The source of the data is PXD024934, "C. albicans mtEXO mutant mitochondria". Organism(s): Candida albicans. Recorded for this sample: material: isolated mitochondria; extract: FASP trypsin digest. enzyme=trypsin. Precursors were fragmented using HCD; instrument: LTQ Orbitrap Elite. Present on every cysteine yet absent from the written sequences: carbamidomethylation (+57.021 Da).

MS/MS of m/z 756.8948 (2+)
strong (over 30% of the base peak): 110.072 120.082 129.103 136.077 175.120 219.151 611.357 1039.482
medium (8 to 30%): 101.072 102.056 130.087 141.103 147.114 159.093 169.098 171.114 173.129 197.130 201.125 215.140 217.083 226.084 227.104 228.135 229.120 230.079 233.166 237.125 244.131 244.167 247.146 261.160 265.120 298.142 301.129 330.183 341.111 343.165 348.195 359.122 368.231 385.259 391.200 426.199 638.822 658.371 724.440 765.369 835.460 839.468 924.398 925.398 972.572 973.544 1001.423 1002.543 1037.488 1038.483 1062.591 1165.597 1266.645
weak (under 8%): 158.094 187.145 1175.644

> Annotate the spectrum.
175.120 -> y1, 385.259 -> y3, 611.357 -> y5, 724.440 -> y6, 839.468 -> y7, 1002.543 -> y8, 1165.597 -> y9, 1266.645 -> y10, 247.146 -> b2, 348.195 -> b3, 158.094 -> y1-17, 368.231 -> y3-17, 330.183 -> b3-18, 219.151 -> a2, 102.056 -> imm(E), 120.082 -> imm(F), 136.077 -> imm(Y)

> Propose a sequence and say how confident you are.
#1 FVTYYDLPEPLR (very strong, 99%)